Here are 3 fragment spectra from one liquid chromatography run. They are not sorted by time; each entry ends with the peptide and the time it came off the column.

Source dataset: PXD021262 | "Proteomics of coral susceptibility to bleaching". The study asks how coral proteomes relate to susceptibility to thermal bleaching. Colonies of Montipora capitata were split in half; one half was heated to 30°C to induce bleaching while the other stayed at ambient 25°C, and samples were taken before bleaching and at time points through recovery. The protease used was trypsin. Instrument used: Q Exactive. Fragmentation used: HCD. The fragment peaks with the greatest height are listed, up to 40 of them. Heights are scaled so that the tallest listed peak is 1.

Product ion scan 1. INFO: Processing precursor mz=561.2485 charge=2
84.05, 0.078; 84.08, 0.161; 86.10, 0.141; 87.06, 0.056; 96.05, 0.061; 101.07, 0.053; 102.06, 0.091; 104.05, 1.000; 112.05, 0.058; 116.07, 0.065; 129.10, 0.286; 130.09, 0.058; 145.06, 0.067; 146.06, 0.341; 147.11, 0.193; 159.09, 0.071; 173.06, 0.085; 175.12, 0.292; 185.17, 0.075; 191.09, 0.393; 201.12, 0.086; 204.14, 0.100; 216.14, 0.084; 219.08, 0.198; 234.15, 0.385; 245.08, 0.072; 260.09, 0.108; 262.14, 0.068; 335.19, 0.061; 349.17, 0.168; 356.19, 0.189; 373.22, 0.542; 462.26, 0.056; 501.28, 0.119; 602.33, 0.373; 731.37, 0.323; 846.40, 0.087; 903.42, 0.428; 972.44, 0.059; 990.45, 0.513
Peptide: MSGDETQPTR
Est. probability: 0.90
Runners-up: M(+15.99)AGDETQPTR 0.05
Peak identities for the leading candidate:
imm(M): 104.05
y3: 373.22
y9: 990.45
y8: 903.42
a2: 191.09
y5: 602.33
y6: 731.37
y1: 175.12
b2: 219.08
y3-NH3: 356.19
y4: 501.28
int. SGD: 260.09
imm(E): 102.06
y7: 846.40
int. GD: 173.06
imm(E-H2O): 84.05
int. DE: 245.08
int. SG: 145.06
y9-H2O: 972.44
imm(Q): 101.07
RT: 26.6 min

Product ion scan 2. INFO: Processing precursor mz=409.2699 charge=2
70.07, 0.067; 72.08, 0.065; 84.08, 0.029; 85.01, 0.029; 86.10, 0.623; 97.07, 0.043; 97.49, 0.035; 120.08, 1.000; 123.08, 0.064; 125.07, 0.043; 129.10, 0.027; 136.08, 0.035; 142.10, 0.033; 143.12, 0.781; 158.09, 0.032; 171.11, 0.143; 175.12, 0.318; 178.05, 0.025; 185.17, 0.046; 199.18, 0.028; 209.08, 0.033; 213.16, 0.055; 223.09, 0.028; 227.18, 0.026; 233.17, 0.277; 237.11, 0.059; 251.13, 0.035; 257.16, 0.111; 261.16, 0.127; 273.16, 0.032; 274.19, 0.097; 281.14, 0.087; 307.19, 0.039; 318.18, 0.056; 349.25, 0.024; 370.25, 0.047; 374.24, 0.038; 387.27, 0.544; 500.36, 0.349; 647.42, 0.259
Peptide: GLFLIVR
Est. probability: 0.98
Runners-up: -
Peak identities:
imm(F): 120.08
a2: 143.12
imm(L/I): 86.10
y3: 387.27
y4: 500.36
y1: 175.12
int. LF-CO: 233.17
y5: 647.42
b2: 171.11
int. LF: 261.16
y2-NH3: 257.16
y2: 274.19
imm(V): 72.08
b3: 318.18
int. IV: 213.16
y3-NH3: 370.25
int. IV-CO: 185.17
int. LFL: 374.24
y1-NH3: 158.09
int. LI-CO: 199.18
int. LI: 227.18
RT: 95.4 min

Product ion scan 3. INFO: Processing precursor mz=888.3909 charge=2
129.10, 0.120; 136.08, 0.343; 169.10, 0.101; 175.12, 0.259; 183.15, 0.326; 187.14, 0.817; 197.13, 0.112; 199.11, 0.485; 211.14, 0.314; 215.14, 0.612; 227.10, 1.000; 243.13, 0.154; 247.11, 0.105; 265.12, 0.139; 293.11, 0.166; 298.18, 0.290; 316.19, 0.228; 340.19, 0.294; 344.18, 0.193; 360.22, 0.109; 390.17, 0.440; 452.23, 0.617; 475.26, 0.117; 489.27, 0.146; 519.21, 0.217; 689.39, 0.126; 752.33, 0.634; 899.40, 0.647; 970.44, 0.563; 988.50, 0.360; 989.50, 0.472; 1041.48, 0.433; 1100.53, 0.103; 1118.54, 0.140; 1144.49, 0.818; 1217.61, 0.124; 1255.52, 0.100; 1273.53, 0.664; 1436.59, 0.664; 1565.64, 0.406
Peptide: LPEYECAAFGQDNYR
Est. probability: 0.99
Runners-up: -
Peak identities:
int. PE: 227.10
y10: 1144.49
y11: 1273.53
y12: 1436.59
y7: 899.40
y6: 752.33
y3: 452.23
y8: 970.44
int. PE-CO: 199.11
int. PEY: 390.17
y9: 1041.48
y13: 1565.64
imm(Y): 136.08
a2: 183.15
b2: 211.14
b3: 340.19
y1: 175.12
int. PEYE: 519.21
int. EY: 293.11
int. EY-CO: 265.12
y11-H2O: 1255.52
RT: 74.4 min